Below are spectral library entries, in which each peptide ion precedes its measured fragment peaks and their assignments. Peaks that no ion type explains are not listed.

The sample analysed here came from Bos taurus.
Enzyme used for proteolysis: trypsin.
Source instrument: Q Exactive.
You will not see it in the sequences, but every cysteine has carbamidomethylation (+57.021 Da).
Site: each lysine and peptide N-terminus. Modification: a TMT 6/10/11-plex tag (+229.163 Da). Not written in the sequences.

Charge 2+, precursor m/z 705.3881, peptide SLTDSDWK
159.092:0.08 "W immonium"
230.171:1.00 "tag ion"
289.207:0.10 "a1"
317.203:0.30 "b1"
376.276:0.33 "y1"
402.291:0.07 "a2"
430.287:0.16 "b2"
531.335:0.08 "b3"
562.357:0.51 "y2"
646.362:0.30 "b4"
677.380:0.04 "y3"
696.381:0.07 "precursor-18^2"
764.416:0.18 "y4"
848.421:0.41 "b6"
879.439:0.06 "y5"
980.489:0.07 "y6"
1093.570:0.07 "y7"
Estimated confidence: 99%